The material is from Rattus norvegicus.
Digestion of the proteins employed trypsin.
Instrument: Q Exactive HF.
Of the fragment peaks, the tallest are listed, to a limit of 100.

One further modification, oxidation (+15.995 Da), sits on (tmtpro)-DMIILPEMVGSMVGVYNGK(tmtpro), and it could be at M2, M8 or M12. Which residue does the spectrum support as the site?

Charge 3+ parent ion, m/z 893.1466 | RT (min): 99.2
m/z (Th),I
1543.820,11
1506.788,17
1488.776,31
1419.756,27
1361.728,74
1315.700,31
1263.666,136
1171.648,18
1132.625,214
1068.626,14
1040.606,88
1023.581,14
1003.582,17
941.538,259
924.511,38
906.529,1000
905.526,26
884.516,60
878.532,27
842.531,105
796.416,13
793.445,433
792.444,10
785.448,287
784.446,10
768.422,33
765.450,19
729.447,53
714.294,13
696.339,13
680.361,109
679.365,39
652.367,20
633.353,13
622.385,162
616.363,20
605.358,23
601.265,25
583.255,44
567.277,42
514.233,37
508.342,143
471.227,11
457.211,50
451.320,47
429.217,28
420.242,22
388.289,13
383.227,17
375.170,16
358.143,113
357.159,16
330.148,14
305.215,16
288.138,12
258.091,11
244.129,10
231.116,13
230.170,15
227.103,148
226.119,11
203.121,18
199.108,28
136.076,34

The modification is located at M2, i.e. (tmtpro)-DM(ox)IILPEMVGSMVGVYNGK(tmtpro). The signal assigned to b4 at 793.445, b5 at 906.529 and b7 at 1132.625 is compatible with M2 and not with M8. What is seen for b4 at 793.445, b5 at 906.529 and b7 at 1132.625 fits M2 and does not fit M12.

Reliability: firm, 99%
Assignments: 136.076 (imm Y) | 199.108 (internal PE-CO) | 203.121 (internal MV-CO) | 226.119 (internal VGS-H2O) | 227.103 (internal PE) | 231.116 (internal MV) | 244.129 (internal VGS) | 288.138 (internal MVG) | 305.215 (tag ion) | 358.143 (internal PEM) | 375.170 (internal MVGS) | 420.242 (b1) | 451.320 (y1) | 457.211 (internal PEMV) | 471.227 (internal LPEM) | 508.342 (y2) | 514.233 (internal PEMVG) | 567.277 (b2) | 601.265 (internal PEMVGS) | 605.358 (y3-NH3) | 616.363 (b3-CH4SO) | 622.385 (y3) | 652.367 (a3) | 680.361 (b3) | 729.447 (b4-CH4SO) | 765.450 (a4) | 768.422 (y4-NH3) | 785.448 (y4) | 793.445 (b4) | 842.531 (b5-CH4SO) | 878.532 (a5) | 884.516 (y5) | 906.529 (b5) | 924.511 (y6-NH3) | 941.538 (y6) | 1003.582 (b6) | 1023.581 (y7-NH3) | 1040.606 (y7) | 1068.626 (b7-CH4SO) | 1132.625 (b7) | 1171.648 (y8) | 1263.666 (b8) | 1315.700 (y10) | 1419.756 (b10) | 1488.776 (b11-H2O) | 1506.788 (b11)